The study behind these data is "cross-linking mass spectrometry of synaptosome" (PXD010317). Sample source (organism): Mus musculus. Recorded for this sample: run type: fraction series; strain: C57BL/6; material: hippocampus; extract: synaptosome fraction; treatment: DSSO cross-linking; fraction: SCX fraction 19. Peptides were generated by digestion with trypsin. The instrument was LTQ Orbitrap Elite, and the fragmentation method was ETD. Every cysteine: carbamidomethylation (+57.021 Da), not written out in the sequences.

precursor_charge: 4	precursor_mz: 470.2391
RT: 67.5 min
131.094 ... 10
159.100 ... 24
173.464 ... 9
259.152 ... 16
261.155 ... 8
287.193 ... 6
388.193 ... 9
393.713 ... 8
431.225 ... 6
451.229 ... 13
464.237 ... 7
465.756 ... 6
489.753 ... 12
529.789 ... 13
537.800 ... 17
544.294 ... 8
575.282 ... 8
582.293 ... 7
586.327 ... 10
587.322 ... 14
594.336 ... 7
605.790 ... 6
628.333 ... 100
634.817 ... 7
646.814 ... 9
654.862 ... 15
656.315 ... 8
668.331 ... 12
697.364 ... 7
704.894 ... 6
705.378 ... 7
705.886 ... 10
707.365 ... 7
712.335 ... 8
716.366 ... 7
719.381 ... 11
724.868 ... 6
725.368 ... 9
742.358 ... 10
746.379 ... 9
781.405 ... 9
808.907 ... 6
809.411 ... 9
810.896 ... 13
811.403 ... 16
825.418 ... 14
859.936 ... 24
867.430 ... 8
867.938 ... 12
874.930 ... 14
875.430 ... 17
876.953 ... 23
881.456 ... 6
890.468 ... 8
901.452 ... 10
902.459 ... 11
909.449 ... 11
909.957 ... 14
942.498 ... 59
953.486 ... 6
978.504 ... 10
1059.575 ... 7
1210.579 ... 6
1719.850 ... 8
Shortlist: {"QTPSREYVDLEREAGK": "99%"}
Modified residues: none
Monoisotopic mass: 1876.9279 Da
Mass error: -0.3 ppm
Explained intensity: 33%
From protein: Core-binding factor subunit beta (Cbfb, Q08024)
Peak assignments: c15++ isotope 875.430, z3 259.152, c13++ isotope 811.403, c5 587.322, c15++ 874.930, c13++ 810.896, z8++ 451.229, c8++ 489.753, z15++ isotope 867.938, c11++ 668.331, z8+H 902.459, z1 131.094, c8 978.504, z8 901.452, z11++ 646.814, z12++ isotope 725.368, z4 388.193, c12++ 746.379, z15++ 867.430, z5 544.294, z7++ 393.713, c6 716.366, z10++ 582.293, c4 431.225, z12++ 724.868